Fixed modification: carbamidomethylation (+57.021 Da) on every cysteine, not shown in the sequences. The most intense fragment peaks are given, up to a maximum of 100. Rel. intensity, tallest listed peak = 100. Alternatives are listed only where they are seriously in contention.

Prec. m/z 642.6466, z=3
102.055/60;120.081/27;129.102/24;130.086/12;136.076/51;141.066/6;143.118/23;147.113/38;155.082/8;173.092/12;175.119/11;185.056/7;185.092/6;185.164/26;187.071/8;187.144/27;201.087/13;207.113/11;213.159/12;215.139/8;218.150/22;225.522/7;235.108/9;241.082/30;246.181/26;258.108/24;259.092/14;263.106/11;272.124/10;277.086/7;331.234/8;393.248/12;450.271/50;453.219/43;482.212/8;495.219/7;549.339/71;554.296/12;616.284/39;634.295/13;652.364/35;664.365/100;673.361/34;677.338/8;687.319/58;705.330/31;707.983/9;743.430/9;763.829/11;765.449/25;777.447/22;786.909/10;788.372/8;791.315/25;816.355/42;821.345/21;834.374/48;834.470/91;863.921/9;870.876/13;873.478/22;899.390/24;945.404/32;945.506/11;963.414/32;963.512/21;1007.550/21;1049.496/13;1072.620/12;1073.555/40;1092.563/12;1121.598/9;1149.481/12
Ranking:
#1 EANRYAEEEGLDVGFVK (confidence 0.99)
Modified residues: none | Calculated mass: 1924.9167 Da | Cleavages seen: 13 of 16 | Neutral mass: 1924.918 Da | Residues the ladder does not order: E1-A2, N3-Y5
Marked peaks: 147.11 -> y1+ | 246.18 -> y2+ | 393.25 -> y3+ | 450.27 -> y4+ | 549.34 -> y5+ | 664.37 -> y6+ | 777.45 -> y7+ | 834.47 -> y8+ | 963.51 -> y9+ | 1092.56 -> y10+ | 201.09 -> b2+ | 634.30 -> b5+ | 705.33 -> b6+ | 834.37 -> b7+ | 963.41 -> b8+ | 482.21 -> b8++ | 1149.48 -> b10+ | 129.10 -> y1-H2O+ | 130.09 -> y1-NH3+ | 945.51 -> y9-H2O+ | 453.22 -> b4-H2O+ | 616.28 -> b5-H2O+ | 687.32 -> b6-H2O+ | 816.36 -> b7-H2O+ | 945.40 -> b8-H2O+ | 102.06 -> a1+ | 173.09 -> a2+ | 677.34 -> a6+ | 187.07 -> internal EG | 207.11 -> internal YA-CO | 235.11 -> internal YA | 241.08 -> internal EE-H2O | 259.09 -> internal EE | 272.12 -> internal DVG | 120.08 -> imm. F | 136.08 -> imm. Y

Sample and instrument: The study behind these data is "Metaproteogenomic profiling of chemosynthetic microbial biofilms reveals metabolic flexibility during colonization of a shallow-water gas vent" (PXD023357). The sample: organism: microbial mat metagenome (Epsilon- and Gammaproteobacteria); material: filamentous microbial biofilm; setting: shallow-water marine gas vent, about 3 m depth; extract: total protein, Laemmli buffer and urea, in-gel trypsin digest; method: label-free nanoLC-MS/MS, C18, Q Exactive HF, data-dependent acquisition. Cleaved with trypsin.